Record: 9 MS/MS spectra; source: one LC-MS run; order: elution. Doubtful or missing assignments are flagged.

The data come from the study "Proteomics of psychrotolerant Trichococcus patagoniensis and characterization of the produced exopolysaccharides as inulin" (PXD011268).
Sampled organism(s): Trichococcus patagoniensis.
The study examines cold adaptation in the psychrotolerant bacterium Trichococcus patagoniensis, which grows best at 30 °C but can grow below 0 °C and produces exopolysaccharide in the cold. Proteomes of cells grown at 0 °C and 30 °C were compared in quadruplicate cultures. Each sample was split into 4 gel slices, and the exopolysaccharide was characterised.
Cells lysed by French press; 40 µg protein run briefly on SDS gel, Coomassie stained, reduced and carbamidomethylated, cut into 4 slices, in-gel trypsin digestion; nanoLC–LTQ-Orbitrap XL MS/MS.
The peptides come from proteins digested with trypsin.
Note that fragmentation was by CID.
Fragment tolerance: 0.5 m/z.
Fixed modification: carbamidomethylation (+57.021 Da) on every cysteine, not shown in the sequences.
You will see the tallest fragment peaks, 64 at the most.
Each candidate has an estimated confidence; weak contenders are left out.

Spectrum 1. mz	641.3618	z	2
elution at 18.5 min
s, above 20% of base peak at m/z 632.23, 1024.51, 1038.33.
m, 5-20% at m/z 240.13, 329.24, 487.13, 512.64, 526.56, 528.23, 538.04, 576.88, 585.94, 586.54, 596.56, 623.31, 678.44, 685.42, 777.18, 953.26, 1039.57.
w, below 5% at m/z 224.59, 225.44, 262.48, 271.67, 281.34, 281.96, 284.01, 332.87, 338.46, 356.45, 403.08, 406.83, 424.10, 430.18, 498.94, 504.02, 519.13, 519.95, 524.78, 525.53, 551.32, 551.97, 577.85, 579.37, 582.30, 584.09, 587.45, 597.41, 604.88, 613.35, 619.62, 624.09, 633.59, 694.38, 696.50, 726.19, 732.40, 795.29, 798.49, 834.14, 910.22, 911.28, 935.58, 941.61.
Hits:
- EKPEIVVGTPGR: 99%
PTMs: none | Elemental formula: C56H96N16O18 | Monoisotopic mass: 1280.7089 Da | Measured neutral mass: 1280.709 Da
Fragment matches:
240.13 b2-H2O+
329.24 y3+
430.18 y4+
487.13 y5+
512.64 y10++
579.37 b5-H2O+
632.23 p-H2O++
678.44 b6-H2O+
685.42 y7+
696.50 b6+
795.29 b7+
798.49 y8+
935.58 b9-H2O+
1024.51 y10+

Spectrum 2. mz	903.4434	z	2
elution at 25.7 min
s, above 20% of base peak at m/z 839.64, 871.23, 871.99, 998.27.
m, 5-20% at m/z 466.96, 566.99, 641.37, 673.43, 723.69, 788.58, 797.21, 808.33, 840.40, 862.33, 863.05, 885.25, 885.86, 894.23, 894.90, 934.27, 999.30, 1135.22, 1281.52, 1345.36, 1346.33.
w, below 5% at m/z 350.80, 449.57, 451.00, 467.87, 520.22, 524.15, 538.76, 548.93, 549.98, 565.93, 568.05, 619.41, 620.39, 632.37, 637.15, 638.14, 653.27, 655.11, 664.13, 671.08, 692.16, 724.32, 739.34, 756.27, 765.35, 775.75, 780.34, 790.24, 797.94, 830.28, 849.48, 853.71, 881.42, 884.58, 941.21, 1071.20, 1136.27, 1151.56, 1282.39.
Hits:
- LVFTPLHGTGQM(ox)M(ox)GER: 99%
PTMs: oxidation on M12 and oxidation on M13 | Elemental formula: C77H124N22O24S2 | Monoisotopic mass: 1804.8600 Da | Measured neutral mass: 1804.872 Da
Fragment matches:
637.15 y5-H2O+
638.14 y5-NH3+
653.27 b6-H2O+
655.11 y5+
673.43 y12++
780.34 a7+
790.24 b7-H2O+
797.21 y14++
808.33 b7+
894.23 p-H2O++
941.21 y8+
998.27 y9+
999.30 y9+ M+1
1135.22 y10+
1136.27 y10+ M+1
1151.56 b11+
1281.52 b12-NH3+
1282.39 b12-NH3+ M+1
1345.36 y12+
1346.33 y12+ M+1

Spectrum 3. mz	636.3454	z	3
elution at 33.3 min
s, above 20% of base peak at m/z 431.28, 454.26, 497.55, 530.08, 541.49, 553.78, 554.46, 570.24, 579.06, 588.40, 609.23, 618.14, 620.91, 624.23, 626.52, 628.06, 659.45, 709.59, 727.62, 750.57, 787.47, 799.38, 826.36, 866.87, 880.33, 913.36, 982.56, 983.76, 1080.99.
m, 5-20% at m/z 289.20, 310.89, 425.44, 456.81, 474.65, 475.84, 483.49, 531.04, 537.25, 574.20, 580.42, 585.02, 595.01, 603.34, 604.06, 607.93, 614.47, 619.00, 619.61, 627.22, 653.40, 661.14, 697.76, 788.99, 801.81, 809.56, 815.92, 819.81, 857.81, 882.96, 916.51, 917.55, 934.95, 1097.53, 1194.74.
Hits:
- VDKAVITVPAYFNDAQR: 75%
Measured neutral mass: 1906.014 Da
Fragment matches:
541.49 y9++
603.34 y5+
626.52 b6+
709.59 b7-H2O+ or b13++
727.62 b7+
750.57 y6+
866.87 b16++
913.36 y7+

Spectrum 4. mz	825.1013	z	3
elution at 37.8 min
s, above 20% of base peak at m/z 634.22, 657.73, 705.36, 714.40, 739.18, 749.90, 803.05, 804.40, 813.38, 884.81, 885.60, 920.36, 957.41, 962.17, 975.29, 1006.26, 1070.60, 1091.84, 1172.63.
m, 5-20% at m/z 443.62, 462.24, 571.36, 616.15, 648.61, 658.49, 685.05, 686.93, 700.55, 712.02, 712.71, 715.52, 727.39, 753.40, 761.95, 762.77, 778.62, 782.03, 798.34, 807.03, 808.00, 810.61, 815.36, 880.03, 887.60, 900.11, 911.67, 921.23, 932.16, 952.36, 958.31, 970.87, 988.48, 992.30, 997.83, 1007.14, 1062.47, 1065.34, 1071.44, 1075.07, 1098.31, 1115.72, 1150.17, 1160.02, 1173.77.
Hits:
- EIREQFPEATLIAGNVATAEGTR: 99%
PTMs: none | Elemental formula: C106H173N31O37 | Monoisotopic mass: 2472.2609 Da | Measured neutral mass: 2472.282 Da
Fragment matches:
462.24 y4+
634.22 y6+
657.73 b11++
705.36 y7+
714.40 b12++
749.90 b13++
778.62 b14++ or y16-H2O++
804.40 y8+
884.81 b16++
920.36 b17++
957.41 y10-H2O+
958.31 y10-H2O+ M+1
970.87 b18++
975.29 y10+
1006.26 b19++
1150.17 b22++
1172.63 y22++

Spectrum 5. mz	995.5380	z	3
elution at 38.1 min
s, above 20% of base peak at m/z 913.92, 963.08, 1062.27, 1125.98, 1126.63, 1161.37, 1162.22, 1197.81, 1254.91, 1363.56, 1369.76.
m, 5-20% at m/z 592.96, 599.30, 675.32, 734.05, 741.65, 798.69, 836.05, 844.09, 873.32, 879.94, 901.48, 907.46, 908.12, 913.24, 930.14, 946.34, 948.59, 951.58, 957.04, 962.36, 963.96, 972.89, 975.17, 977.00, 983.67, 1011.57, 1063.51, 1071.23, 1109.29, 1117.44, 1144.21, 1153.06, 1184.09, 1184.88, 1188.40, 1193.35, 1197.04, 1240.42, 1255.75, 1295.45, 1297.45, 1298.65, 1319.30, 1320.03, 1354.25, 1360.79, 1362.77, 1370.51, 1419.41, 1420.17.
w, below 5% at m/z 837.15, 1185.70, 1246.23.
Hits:
- VFTEDAAQTYTFKNAIIATGSRPIEIK: 99%
PTMs: none | Elemental formula: C135H214N34O42 | Monoisotopic mass: 2983.5655 Da | Measured neutral mass: 2983.592 Da
Fragment matches:
592.96 y11++
599.30 y5+
879.94 y16++ or y24+++
913.92 y25+++
930.14 y17++
946.34 b9-NH3+
1011.57 y18++
1062.27 y19++
1125.98 y20++
1184.88 y11+ or b22-H2O++
1197.04 y22++
1254.91 y23++
1298.65 b24++
1319.30 y24++
1354.25 b25-H2O++
1363.56 b25++
1369.76 y25++
1420.17 b26++

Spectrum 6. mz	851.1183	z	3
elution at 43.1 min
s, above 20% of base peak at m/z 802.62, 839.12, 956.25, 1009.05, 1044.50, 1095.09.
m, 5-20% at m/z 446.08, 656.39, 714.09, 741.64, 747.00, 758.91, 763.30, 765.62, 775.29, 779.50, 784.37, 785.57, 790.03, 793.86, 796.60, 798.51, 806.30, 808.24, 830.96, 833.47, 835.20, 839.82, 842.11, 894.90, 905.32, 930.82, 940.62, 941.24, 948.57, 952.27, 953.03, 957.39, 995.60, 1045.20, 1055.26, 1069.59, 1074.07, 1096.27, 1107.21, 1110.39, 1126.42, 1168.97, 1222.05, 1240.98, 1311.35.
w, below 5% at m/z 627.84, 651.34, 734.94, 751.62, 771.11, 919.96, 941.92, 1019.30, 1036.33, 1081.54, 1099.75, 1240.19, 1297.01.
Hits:
- AGSFTANDVYVDGKGIGDIGNIVLR: 99%
PTMs: none | Elemental formula: C112H179N31O37 | Monoisotopic mass: 2550.3078 Da | Measured neutral mass: 2550.333 Da
Fragment matches:
446.08 b5-H2O+
627.84 y12++
656.39 y13++
741.64 b15++
747.00 b8-NH3+
763.30 y15++
779.50 y22+++
784.37 y7+
785.57 y7+ M+1
802.62 y23-H2O+++ or y23-NH3+++
894.90 y17++
952.27 y18++
956.25 y9+
957.39 y9+ M+1
1009.05 y19++
1044.50 y20++
1069.59 y10+
1095.09 y21++
1107.21 b11-H2O+
1126.42 y11+
1168.97 y22++

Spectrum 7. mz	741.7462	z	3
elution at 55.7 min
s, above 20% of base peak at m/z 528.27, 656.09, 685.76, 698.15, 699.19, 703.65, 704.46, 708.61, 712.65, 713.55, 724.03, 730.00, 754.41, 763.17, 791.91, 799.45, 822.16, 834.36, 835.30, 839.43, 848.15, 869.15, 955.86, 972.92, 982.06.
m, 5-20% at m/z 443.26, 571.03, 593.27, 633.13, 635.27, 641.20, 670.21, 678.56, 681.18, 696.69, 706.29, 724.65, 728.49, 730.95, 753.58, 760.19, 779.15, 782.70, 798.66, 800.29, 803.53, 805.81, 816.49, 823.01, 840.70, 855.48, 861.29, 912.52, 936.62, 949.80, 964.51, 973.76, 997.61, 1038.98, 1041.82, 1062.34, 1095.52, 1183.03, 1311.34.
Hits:
- FLGFEQIFKNSLTGLPIGGGK: 90%
PTMs: none | Elemental formula: C105H163N25O28 | Monoisotopic mass: 2222.2099 Da | Measured neutral mass: 2222.217 Da
Fragment matches:
528.27 y6+
641.20 y7+
656.09 b11++
698.15 y8+
699.19 y8+ M+1
712.65 b12++
754.41 b13-H2O++
763.17 b13++
791.91 b14++
799.45 y9+
800.29 y9+ M+1
839.43 b15-H2O++
848.15 b15++
912.52 y10+
972.92 b18-H2O++ or y19-H2O++
982.06 y19++ or b18++
1038.98 b20++ or y20++

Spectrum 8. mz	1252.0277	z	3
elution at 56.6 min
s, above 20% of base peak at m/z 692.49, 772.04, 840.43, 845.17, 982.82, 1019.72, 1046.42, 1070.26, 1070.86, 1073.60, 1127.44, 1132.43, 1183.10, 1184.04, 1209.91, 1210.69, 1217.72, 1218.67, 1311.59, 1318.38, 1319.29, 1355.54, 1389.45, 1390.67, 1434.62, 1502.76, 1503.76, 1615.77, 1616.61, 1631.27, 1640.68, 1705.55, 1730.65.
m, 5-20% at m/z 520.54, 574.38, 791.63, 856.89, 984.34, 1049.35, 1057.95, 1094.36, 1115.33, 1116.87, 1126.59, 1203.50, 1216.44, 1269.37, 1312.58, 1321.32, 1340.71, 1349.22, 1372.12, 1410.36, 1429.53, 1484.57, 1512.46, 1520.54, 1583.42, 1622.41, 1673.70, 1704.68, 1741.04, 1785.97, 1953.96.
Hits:
- EGVKKGAYVLSPQQGETPVGILIATGSEVSLAVEAQK: 90%
PTMs: none | Elemental formula: C166H277N43O55 | Monoisotopic mass: 3753.0200 Da | Measured neutral mass: 3753.061 Da
Fragment matches:
574.38 y5+
772.04 b15++
845.17 y8+
1070.26 b21++
1073.60 y10+
1132.43 b11+
1183.10 b23++
1217.72 y12+
1218.67 b24++
1269.37 b25++
1311.59 y26++
1318.38 y13+
1319.29 y13+ M+1
1340.71 b13-NH3+
1355.54 y27++
1389.45 y14+
1502.76 y15+
1615.77 y16+
1616.61 y16+ M+1
1631.27 b33-H2O++
1640.68 b33++
1704.68 b34++
1785.97 y18+

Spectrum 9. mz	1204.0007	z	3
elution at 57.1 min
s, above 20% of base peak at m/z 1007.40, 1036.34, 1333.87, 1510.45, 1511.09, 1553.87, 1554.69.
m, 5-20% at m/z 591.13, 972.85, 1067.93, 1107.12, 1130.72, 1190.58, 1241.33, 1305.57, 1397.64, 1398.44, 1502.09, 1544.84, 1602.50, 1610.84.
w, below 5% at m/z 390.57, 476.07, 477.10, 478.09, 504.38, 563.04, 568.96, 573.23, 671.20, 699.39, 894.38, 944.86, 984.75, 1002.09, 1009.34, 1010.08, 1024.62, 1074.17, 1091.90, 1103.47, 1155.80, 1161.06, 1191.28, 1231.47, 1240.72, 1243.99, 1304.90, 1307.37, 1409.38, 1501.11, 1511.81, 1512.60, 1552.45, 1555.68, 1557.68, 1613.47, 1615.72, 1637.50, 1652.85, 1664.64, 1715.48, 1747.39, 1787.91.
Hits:
- GAYVLSPQQGETPVGILIATGSEVSLAVEAQKQLR: 90%
PTMs: none | Elemental formula: C159H265N43O52 | Monoisotopic mass: 3608.9414 Da | Measured neutral mass: 3608.980 Da
Fragment matches:
504.38 b5+
573.23 b6-H2O+
591.13 b6+
1007.40 y19++ or y29+++
1024.62 y9-H2O+
1036.34 y30+++
1107.12 y32+++
1190.58 y23++
1231.47 b12+
1240.72 y24++
1305.57 y25++
1333.87 y26++
1397.64 y27++
1510.45 y29++
1544.84 y30-H2O++
1553.87 y30++
1557.68 y14+
1610.84 y31++